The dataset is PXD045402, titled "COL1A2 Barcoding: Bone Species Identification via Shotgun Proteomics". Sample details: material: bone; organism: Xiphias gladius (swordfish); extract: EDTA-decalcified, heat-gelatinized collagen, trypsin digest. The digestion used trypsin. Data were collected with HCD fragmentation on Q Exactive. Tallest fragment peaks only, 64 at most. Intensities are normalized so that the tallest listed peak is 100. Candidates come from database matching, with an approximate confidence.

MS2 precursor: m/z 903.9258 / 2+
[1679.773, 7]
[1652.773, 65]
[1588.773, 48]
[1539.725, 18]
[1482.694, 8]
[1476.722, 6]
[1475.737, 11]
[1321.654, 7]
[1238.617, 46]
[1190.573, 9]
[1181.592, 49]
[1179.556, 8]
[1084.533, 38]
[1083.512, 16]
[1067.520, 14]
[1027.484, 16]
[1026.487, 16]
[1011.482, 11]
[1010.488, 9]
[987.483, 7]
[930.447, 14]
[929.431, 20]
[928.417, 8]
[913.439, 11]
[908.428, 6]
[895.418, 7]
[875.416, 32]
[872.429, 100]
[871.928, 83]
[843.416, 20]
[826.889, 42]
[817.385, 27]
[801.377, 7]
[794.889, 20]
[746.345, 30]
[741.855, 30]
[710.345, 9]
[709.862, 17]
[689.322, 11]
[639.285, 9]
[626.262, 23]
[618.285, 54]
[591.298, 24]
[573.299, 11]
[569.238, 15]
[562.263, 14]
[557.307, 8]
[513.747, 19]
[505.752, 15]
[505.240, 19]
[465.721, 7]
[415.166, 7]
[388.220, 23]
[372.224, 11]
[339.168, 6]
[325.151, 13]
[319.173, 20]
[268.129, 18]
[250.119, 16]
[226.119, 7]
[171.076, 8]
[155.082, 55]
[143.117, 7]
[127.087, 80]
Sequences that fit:
1) GPP[Oxidation]GPM[Oxidation]GPPGLAGAP[Oxidation]GESGR | 60%
2) GPP[Oxidation]GP[Oxidation]MGPPGLAGAP[Oxidation]GESGR | 30%
Positional isomers that this scan does not fully resolve.
Neutral mass: 1805.837 Da
Annotation for the first candidate: {"y3+": 319.173, "y5+": 505.240, "y6+": 618.285, "y7+": 689.322, "y8+": 746.345, "y9+": 817.385, "y11+": 987.483, "y12+": 1084.533, "y13+": 1181.592, "y13++": 591.298, "y14+": 1238.617, "y16+": 1482.694, "y16++": 741.855, "y17+": 1539.725, "y18+": 1652.773, "y18++": 826.889, "y19++": 875.416, "b2+": 155.082, "b3+": 268.129, "b4+": 325.151, "b6+": 569.238, "b7+": 626.262, "y10-NH3+": 913.439, "y12-NH3+": 1067.520, "y15-CH4SO+": 1321.654, "y18-CH4SO+": 1588.773, "y18-CH4SO++": 794.889, "y19-CH4SO++": 843.416, "b3-H2O+": 250.119, "b7-CH4SO+": 562.263, "a2+": 127.087, "prec-CH4SO++": 871.928, "prec-NH3++": 895.418, "P[Oxidation]G internal": 171.076, "P[Oxidation]GPM[Oxidation] internal": 415.166, "prec-CH4SO++ isotope": 872.429}